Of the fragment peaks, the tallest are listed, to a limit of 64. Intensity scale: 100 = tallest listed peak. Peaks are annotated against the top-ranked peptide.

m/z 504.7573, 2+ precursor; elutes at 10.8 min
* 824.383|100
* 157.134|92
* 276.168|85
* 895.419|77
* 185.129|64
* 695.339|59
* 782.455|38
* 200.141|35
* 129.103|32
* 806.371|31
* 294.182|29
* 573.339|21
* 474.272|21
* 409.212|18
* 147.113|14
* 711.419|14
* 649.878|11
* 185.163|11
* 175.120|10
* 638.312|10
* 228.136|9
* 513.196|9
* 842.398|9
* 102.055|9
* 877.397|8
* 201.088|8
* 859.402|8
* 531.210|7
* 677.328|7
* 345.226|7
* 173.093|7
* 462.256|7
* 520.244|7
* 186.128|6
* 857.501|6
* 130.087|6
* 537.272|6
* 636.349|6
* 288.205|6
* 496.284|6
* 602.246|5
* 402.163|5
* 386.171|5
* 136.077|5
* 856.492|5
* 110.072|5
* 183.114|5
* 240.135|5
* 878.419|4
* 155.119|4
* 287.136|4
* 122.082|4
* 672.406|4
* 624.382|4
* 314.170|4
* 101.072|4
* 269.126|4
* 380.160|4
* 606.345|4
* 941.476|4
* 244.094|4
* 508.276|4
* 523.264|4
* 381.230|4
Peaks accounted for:
147.113  y1
294.182  y2
409.212  y3
537.272  y4
638.312  y5
695.339  y6
824.383  y7
895.419  y8
185.129  b2
314.170  b3
129.103  y1-H2O
130.087  y1-NH3
520.244  y4-NH3
677.328  y6-H2O
806.371  y7-H2O
157.134  a2
173.093  internal-AE-CO
201.088  internal-AE
244.094  internal-QD
269.126  internal-GTQ-H2O
287.136  internal-GTQ
402.163  internal-GTQD
101.072  Q immonium
102.055  E immonium
Putative peptide: LAEGTQDFK
Assignment confidence: high
Close rivals: none
Mods: none | Molecular formula: C44H69N11O16 | Error: +7.6 ppm | Intensity explained: 59% | Backbone bonds with an ion: 8 of 8 | Protein's organism: Acididesulfobacillus acetoxydans | Precursor neutral mass: 1007.500 Da
Further peaks fit a co-eluting peptide: TKGEPGTGNVVEAVR (3+, m/z 505.27): y1 175.120, y3 345.226, y4 474.272, y5 573.339, y6 672.406, b10 941.476

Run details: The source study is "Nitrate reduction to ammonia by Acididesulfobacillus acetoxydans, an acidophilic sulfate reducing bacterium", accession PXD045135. In terms of species, the sample is from Acididesulfobacillus acetoxydans. Sample conditions: strain: DSM 29876; material: cells; medium: anoxic basal medium with glycerol and yeast extract; time: mid-exponential phase; treatment: nitrate as electron acceptor (20 mM nitrate). Digestion of the proteins employed trypsin. Spectra from Orbitrap Exploris 480, fragmentation method HCD.